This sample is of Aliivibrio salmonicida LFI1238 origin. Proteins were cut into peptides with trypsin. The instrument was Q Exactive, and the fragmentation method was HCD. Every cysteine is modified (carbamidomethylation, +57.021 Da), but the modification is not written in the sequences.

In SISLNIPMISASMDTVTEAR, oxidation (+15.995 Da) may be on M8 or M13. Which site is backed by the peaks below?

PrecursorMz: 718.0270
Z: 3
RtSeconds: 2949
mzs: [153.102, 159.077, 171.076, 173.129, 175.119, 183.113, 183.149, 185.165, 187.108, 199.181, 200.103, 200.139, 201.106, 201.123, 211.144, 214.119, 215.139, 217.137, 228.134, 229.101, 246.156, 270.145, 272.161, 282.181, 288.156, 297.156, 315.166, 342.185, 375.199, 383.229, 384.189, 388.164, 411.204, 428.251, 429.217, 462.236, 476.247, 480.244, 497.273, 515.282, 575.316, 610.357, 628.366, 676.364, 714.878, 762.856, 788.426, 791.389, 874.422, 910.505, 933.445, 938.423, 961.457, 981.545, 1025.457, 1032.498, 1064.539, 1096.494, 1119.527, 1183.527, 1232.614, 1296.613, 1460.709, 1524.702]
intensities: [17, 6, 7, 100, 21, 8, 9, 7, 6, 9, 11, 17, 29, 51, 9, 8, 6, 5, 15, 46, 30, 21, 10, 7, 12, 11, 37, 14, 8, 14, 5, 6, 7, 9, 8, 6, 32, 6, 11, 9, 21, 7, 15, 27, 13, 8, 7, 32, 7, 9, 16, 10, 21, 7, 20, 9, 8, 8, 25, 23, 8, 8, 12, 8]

Modified at M13: SISLNIPMISASM[Oxidation]DTVTEAR. The modification must be on M13, not on M8, to fit y8 at 938.423, y9 at 1025.457 and y11 at 1183.527.

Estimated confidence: near certain
Fragment assignments: 175.119 is y1; 246.156 is y2; 375.199 is y3; 476.247 is y4; 575.316 is y5; 676.364 is y6; 791.389 is y7; 938.423 is y8; 1025.457 is y9; 1096.494 is y10; 1183.527 is y11; 1296.613 is y12; 1524.702 is y14; 762.856 is y14²⁺; 201.123 is b2; 288.156 is b3; 515.282 is b5; 628.366 is b6; 874.422 is y8-CH4SO; 961.457 is y9-CH4SO; 1032.498 is y10-CH4SO; 1119.527 is y11-CH4SO; 1232.614 is y12-CH4SO; 1460.709 is y14-CH4SO; 183.113 is b2-H2O; 270.145 is b3-H2O; 383.229 is b4-H2O; 497.273 is b5-H2O; 610.357 is b6-H2O; 173.129 is a2; 159.077 is internal SA; 183.149 is internal IP-CO; 200.139 is internal LN-CO; 201.106 is internal PM-CO; 211.144 is internal IP; 228.134 is internal LN; 229.101 is internal PM; 272.161 is internal ISA; 297.156 is internal SLN-H2O; 315.166 is internal SLN; 342.185 is internal IPM; 428.251 is internal ISLN; 429.217 is internal PMIS